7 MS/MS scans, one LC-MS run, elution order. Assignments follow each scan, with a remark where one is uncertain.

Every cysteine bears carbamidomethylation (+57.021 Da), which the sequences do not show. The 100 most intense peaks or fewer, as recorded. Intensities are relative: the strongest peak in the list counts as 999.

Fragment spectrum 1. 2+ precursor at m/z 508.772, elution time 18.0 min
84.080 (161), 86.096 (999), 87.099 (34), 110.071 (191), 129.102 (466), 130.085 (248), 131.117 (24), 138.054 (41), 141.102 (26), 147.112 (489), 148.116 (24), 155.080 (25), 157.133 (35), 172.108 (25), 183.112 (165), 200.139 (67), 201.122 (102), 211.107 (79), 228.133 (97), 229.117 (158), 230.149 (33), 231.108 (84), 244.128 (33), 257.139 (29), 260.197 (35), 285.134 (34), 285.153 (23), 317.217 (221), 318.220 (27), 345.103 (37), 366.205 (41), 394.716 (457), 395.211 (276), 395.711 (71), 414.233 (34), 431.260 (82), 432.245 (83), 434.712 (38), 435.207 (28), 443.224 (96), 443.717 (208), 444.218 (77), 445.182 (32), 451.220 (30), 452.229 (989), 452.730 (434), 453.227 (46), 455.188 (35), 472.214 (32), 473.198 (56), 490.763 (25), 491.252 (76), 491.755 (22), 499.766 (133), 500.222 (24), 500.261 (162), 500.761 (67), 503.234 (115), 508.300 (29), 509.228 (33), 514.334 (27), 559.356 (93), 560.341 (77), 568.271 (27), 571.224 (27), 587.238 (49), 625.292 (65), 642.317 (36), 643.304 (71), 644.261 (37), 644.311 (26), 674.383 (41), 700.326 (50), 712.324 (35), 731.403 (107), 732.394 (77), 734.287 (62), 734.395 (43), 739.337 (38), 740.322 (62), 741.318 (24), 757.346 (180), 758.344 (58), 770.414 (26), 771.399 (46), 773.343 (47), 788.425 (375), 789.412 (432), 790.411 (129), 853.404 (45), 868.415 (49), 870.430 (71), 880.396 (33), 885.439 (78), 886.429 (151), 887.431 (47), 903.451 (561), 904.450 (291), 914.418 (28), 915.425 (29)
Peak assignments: 147.112 = y1+; 260.197 = y2+; 317.217 = y3+; 431.260 = y4+; 559.356 = y5+; 674.383 = y6+; 731.403 = y7+; 366.205 = y7++; 788.425 = y8+; 394.716 = y8++; 903.451 = y9+; 452.229 = y9++; 229.117 = b2+; 700.326 = b7+; 757.346 = b8+; 870.430 = b9+; 129.102 = y1-H2O+; 130.085 = y1-NH3+; 414.233 = y4-NH3+; 770.414 = y8-H2O+; 771.399 = y8-NH3+; 885.439 = y9-H2O+; 886.429 = y9-NH3+; 443.224 = y9-H2O++; 443.717 = y9-NH3++; 211.107 = b2-H2O+; 568.271 = b6-H2O+; 285.134 = b6-NH3++; 739.337 = b8-H2O+; 740.322 = b8-NH3+; 853.404 = b9-NH3+; 201.122 = a2+; 499.766 = precursor-H2O++; 500.261 = precursor-NH3++; 244.128 = internal DK; 285.153 = internal NGI; 345.103 = internal N(deam)GGD; 84.080 = imm(K-NH3); 86.096 = imm(L/I); 87.099 = imm(L/I) iso1; 148.116 = y1+ iso1; 318.220 = y3+ iso1; 444.218 = y9-NH3++ iso1; 452.730 = y9++ iso1; 500.761 = precursor-NH3++ iso1; 758.344 = b8+ iso1; 887.431 = y9-NH3+ iso1; 904.450 = y9+ iso1
Candidate sequences:
#1 LN(deam)GGDKNGIK	very strong
Chemical formula: C42H73N13O16
Calculated monoisotopic mass: 1015.5298 Da
Backbone bonds with an ion: 9 of 9

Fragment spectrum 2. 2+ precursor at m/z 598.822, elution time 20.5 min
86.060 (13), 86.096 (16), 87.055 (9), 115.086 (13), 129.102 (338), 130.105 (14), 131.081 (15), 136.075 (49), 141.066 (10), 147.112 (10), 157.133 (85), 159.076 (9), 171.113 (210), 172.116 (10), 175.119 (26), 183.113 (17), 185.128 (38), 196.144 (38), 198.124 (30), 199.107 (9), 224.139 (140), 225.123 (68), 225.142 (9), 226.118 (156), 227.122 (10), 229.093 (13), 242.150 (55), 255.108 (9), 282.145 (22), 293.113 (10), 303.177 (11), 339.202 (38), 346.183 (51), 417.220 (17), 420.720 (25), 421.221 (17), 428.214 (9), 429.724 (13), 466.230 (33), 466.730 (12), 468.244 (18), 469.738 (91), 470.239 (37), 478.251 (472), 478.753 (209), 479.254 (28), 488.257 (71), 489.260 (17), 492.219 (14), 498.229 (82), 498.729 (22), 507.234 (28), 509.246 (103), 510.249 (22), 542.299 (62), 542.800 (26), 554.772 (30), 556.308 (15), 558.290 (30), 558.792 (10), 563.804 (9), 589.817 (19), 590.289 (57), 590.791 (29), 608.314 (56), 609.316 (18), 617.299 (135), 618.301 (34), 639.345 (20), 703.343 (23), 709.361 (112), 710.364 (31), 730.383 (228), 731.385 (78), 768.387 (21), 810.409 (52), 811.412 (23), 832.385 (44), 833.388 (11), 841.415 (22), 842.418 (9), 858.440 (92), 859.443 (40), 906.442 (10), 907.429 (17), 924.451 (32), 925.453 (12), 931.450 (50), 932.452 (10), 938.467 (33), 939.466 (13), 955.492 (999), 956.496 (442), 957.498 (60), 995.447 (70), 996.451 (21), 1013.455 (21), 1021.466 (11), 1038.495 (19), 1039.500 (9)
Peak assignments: 175.119 = y1+; 303.177 = y2+; 417.220 = y3+; 488.257 = y4+; 617.299 = y5+; 730.383 = y6+; 858.440 = y7+; 429.724 = y7++; 955.492 = y8+; 478.251 = y8++; 542.299 = y9++; 242.150 = b2+; 339.202 = b3+; 841.415 = y7-NH3+; 420.720 = y7-H2O++; 938.467 = y8-NH3+; 469.738 = y8-NH3++; 224.139 = b2-H2O+; 225.123 = b2-NH3+; 86.060 = a1+; 589.817 = precursor-H2O++; 198.124 = internal PQ-CO; 226.118 = internal PQ; 428.214 = internal IEAN; 468.244 = internal PQIE; 86.096 = imm(L/I); 87.055 = imm(N); 225.142 = b2-H2O+ iso1; 227.122 = internal PQ iso1; 421.221 = y7-H2O++ iso1; 470.239 = y8-NH3++ iso1; 478.753 = y8++ iso1; 479.254 = y8++ iso2; 489.260 = y4+ iso1; 542.800 = y9++ iso1; 618.301 = y5+ iso1; 731.385 = y6+ iso1; 842.418 = y7-NH3+ iso1; 859.443 = y7+ iso1; 939.466 = y8-NH3+ iso1; 956.496 = y8+ iso1; 957.498 = y8+ iso2
Candidate sequences:
#1 (ac)-AKPQIEANQR	strong
Chemical formula: C50H85N17O17
Calculated monoisotopic mass: 1195.6309 Da
Backbone bonds with an ion: 9 of 9

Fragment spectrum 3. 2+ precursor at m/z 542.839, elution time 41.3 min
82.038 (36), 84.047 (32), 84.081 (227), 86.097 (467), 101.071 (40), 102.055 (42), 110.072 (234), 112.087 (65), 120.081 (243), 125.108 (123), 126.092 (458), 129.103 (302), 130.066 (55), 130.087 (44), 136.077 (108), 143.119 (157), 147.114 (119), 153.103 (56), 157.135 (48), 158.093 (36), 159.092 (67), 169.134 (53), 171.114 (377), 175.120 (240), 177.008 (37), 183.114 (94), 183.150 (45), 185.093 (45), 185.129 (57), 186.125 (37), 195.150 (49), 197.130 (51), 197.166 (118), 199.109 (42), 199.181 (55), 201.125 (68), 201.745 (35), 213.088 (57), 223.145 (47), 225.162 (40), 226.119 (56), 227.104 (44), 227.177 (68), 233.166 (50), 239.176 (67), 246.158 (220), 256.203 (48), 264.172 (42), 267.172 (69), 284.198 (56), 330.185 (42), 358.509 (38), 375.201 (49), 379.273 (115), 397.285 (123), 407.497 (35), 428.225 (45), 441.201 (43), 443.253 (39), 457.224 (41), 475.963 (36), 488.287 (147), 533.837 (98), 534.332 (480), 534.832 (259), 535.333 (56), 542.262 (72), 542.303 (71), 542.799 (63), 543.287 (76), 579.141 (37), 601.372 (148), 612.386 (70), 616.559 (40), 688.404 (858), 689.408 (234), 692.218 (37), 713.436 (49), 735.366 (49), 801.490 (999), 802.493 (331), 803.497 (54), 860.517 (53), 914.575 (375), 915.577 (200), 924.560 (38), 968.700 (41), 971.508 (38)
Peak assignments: 175.120 = y1+; 246.158 = y2+; 375.201 = y3+; 488.287 = y4+; 601.372 = y5+; 688.404 = y6+; 801.490 = y7+; 914.575 = y8+; 171.114 = b1+; 284.198 = b2+; 397.285 = b3+; 158.093 = y1-NH3+; 267.172 = b2-NH3+; 379.273 = b3-H2O+; 143.119 = a1+; 256.203 = a2+; 533.837 = precursor-H2O++; 534.332 = precursor-NH3++; 183.114 = internal IS-H2O; 199.181 = internal LI-CO; 201.125 = internal IS; 227.177 = internal LI; 443.253 = internal SIIE; 84.081 = imm(K-NH3); 86.097 = imm(L/I); 102.055 = imm(E); 112.087 = imm(R-NH3); 534.832 = precursor-NH3++ iso1; 535.333 = precursor-NH3++ iso2; 689.408 = y6+ iso1; 802.493 = y7+ iso1; 803.497 = y7+ iso2; 915.577 = y8+ iso1
Candidate sequences:
#1 (ac)-KLISIIEAR	strong
Chemical formula: C49H89N13O14
Calculated monoisotopic mass: 1083.6652 Da
Backbone bonds with an ion: 8 of 8
From protein: Cell division protein FtsA (ftsA, A0A2M8TW97)
Taxon: Prevotella intermedia

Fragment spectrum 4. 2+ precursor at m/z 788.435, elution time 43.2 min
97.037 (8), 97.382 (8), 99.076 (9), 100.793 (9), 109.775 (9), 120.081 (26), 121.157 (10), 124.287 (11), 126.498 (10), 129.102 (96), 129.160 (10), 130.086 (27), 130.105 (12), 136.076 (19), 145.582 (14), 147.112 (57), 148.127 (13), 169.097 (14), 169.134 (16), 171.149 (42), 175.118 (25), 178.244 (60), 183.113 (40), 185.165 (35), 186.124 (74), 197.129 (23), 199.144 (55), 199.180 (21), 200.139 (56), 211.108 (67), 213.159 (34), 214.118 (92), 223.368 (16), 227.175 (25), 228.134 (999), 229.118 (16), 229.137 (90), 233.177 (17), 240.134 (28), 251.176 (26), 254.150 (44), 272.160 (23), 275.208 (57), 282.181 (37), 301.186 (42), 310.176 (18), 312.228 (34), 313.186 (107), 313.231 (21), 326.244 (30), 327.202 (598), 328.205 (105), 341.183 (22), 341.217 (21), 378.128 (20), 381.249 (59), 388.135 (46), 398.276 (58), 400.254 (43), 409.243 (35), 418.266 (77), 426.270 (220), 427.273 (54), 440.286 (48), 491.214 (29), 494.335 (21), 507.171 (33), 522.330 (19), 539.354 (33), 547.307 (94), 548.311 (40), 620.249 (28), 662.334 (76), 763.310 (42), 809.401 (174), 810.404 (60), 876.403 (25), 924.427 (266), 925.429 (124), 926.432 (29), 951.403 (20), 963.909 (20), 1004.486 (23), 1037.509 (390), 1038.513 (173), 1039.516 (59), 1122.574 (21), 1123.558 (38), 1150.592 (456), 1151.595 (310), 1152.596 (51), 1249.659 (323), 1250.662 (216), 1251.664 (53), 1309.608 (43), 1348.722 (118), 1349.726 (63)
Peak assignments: 147.112 = y1+; 275.208 = y2+; 418.266 = y3+; 547.307 = y4+; 662.334 = y5+; 809.401 = y6+; 924.427 = y7+; 1037.509 = y8+; 1150.592 = y9+; 1249.659 = y10+; 1348.722 = y11+; 228.134 = b2+; 327.202 = b3+; 426.270 = b4+; 539.354 = b5+; 129.102 = y1-H2O+; 130.086 = y1-NH3+; 400.254 = y3-H2O+; 211.108 = b2-NH3+; 310.176 = b3-NH3+; 409.243 = b4-NH3+; 522.330 = b5-NH3+; 200.139 = a2+; 398.276 = a4+; 171.149 = internal VV-CO; 185.165 = internal VI-CO; 186.124 = internal NV-CO; 199.144 = internal VV; 199.180 = internal IL-CO; 213.159 = internal VI; 214.118 = internal NV; 227.175 = internal IL; 229.118 = internal LD; 254.150 = internal E(me)K-H2O; 272.160 = internal E(me)K; 312.228 = internal VVI; 313.186 = internal NVV; 326.244 = internal VIL; 378.128 = internal DFD; 388.135 = internal DEE(me); 491.214 = internal LDFD; 507.171 = internal DFDE; 120.081 = imm(F); 130.105 = y1-H2O+ iso1; 229.137 = b2+ iso1; 328.205 = b3+ iso1; 427.273 = b4+ iso1; 548.311 = y4+ iso1; 810.404 = y6+ iso1; 925.429 = y7+ iso1; 926.432 = y7+ iso2; 1038.513 = y8+ iso1; 1039.516 = y8+ iso2; 1151.595 = y9+ iso1; 1152.596 = y9+ iso2; 1250.662 = y10+ iso1; 1251.664 = y10+ iso2; 1349.726 = y11+ iso1
Candidate sequences:
#1 INVVILDFDEE(me)KK	strong
Chemical formula: C72H118N16O23
Calculated monoisotopic mass: 1574.8556 Da
Backbone bonds with an ion: 11 of 12

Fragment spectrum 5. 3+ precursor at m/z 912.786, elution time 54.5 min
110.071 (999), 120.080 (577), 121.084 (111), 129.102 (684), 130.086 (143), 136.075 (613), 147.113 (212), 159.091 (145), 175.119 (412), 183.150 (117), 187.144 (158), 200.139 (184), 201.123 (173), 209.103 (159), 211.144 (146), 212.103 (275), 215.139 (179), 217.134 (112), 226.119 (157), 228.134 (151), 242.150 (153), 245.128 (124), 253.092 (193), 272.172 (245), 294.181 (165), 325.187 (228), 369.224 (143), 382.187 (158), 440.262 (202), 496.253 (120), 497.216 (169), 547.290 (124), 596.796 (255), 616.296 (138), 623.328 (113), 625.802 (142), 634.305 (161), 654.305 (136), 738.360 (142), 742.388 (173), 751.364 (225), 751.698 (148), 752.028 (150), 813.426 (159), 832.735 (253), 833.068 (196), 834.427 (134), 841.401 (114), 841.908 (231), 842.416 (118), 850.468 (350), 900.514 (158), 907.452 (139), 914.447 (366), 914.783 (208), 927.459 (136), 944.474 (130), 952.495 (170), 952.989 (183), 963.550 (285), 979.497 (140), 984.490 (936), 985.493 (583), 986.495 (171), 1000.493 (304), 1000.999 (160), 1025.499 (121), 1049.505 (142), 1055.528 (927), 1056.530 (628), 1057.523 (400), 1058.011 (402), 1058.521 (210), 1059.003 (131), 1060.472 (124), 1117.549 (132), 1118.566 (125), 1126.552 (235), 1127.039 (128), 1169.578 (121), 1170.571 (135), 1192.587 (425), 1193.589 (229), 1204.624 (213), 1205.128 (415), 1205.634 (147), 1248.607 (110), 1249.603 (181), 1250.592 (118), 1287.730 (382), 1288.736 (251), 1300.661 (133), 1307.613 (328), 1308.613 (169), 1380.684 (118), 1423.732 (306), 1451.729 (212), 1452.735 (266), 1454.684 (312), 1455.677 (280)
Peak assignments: 175.119 = y1+; 496.253 = y4+; 742.388 = y6+; 813.426 = y7+; 927.459 = y8+; 984.490 = y9+; 1192.587 = y11+; 596.796 = y11++; 1307.613 = y12+; 654.305 = y12++; 1454.684 = y13+; 242.150 = b3+; 623.328 = b6+; 738.360 = b7+; 1055.528 = b10+; 1169.578 = b11+; 841.401 = b15++; 382.187 = internal PFH; 497.216 = internal PFHN(deam); 110.071 = imm(H); 120.080 = imm(F); 136.075 = imm(Y); 121.084 = imm(F) iso1; 985.493 = y9+ iso1; 986.495 = y9+ iso2; 1056.530 = b10+ iso1; 1170.571 = b11+ iso1; 1193.589 = y11+ iso1; 1308.613 = y12+ iso1; 1455.677 = y13+ iso1
Candidate sequences:
#1 AGLPFHN(deam)GFLNIFDHAGNAFVSAYR	moderate
#2 AGLPFHNGFLN(deam)IFDHAGNAFVSAYR	very weak

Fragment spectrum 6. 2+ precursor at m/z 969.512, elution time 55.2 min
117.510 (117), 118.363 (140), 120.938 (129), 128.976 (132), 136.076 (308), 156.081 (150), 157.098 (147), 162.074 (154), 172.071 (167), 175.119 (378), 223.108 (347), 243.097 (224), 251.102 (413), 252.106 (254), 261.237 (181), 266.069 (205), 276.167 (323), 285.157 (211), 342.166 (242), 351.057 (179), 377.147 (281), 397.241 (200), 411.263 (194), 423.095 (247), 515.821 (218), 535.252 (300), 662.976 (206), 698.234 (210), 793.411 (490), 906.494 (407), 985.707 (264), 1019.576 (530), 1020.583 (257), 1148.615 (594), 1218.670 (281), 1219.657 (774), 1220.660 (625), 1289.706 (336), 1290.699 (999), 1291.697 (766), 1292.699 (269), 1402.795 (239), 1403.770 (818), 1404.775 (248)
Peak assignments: 175.119 = y1+; 276.167 = y2+; 793.411 = y7+; 906.494 = y8+; 1019.576 = y9+; 1148.615 = y10+; 1219.657 = y11+; 1290.699 = y12+; 1403.770 = y13+; 251.102 = b2+; 535.252 = b5+; 223.108 = a2+; 172.071 = internal GN; 285.157 = internal GNL; 136.076 = imm(Y); 1020.583 = y9+ iso1; 1220.660 = y11+ iso1; 1291.697 = y12+ iso1; 1292.699 = y12+ iso2; 1404.775 = y13+ iso1
Candidate sequences:
#1 SYGNLLAAELLTSSLQ(deam)TR	strong
Chemical formula: C84H140N22O30
Calculated monoisotopic mass: 1937.0106 Da
Backbone bonds with an ion: 10 of 17

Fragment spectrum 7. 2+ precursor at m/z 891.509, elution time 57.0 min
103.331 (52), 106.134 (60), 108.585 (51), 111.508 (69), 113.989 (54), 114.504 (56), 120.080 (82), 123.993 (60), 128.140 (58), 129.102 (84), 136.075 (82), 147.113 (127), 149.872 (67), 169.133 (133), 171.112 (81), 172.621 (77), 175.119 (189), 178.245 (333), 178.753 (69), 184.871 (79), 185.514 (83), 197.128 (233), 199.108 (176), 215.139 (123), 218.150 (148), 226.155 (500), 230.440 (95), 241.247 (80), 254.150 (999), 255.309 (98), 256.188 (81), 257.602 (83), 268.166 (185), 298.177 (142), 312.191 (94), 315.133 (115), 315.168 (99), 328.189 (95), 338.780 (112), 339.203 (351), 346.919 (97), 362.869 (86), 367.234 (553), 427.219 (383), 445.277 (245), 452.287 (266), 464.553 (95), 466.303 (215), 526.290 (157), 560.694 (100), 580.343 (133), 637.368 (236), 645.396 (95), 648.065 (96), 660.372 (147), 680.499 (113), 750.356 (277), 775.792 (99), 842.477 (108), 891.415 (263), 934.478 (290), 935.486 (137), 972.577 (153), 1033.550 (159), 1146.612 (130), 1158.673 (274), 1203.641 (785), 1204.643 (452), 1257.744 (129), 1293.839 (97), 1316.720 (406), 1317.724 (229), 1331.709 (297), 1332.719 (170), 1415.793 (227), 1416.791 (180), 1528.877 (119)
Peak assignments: 175.119 = y1+; 660.372 = y6+; 1146.612 = y11+; 1203.641 = y12+; 1316.720 = y13+; 1415.793 = y14+; 1528.877 = y15+; 254.150 = b2+; 367.234 = b3+; 466.303 = b4+; 226.155 = a2+; 1204.643 = y12+ iso1; 1317.724 = y13+ iso1; 1416.791 = y14+ iso1
Candidate sequences:
#1 (+26)-NILVIGSTGQIGSELVR	weak

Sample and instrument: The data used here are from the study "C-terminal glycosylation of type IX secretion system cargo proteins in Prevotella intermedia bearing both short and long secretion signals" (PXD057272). Species: Prevotella intermedia ATCC 25611 = DSM 20706. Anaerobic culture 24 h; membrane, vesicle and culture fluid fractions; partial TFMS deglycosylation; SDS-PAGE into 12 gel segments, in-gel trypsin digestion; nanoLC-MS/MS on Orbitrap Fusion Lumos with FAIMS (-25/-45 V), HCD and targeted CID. The sample: strain: ATCC 25611; medium: brain-heart infusion and tryptic soy broth with hemin, vitamin K and cysteine; time: 24 h growth. The protein sample was treated with trypsin for digestion. Measurements were performed with Orbitrap Fusion Lumos as the instrument.